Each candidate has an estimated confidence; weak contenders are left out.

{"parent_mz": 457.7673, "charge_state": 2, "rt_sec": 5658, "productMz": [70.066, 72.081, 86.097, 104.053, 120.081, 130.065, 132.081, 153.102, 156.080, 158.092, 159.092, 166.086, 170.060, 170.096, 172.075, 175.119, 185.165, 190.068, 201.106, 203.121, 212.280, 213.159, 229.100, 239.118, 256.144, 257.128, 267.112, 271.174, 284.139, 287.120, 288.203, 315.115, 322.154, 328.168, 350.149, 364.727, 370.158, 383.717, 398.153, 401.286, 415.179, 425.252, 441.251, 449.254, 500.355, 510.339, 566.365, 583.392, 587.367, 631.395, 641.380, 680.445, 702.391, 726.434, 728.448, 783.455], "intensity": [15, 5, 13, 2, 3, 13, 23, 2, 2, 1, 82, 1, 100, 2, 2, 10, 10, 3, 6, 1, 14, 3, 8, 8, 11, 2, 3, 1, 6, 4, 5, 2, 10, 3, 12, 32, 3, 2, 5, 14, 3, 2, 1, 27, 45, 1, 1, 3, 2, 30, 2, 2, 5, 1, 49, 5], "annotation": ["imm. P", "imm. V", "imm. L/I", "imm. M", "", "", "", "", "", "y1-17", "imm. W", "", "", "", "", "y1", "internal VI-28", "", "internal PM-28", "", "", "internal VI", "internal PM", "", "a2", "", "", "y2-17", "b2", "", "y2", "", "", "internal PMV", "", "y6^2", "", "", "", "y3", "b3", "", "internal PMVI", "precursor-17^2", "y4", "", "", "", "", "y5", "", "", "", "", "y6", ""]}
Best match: WPMVILR
Confidence in the match: confident
Precursor mass error: -0.8 ppm | Explained intensity: 61% | Bonds covered: 6 of 6 | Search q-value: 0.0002 | From protein: Phosphoketolase (CNAG_06923, J9VR37) | Position in protein: 294-300 | Observed mass: 913.520 Da | Residues whose order the peaks leave open: none

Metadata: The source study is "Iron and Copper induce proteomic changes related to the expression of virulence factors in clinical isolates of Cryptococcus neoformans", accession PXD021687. The sample under study is from Cryptococcus neoformans VNI. Enzyme: trypsin. Instrument for these spectra: Q Exactive HF.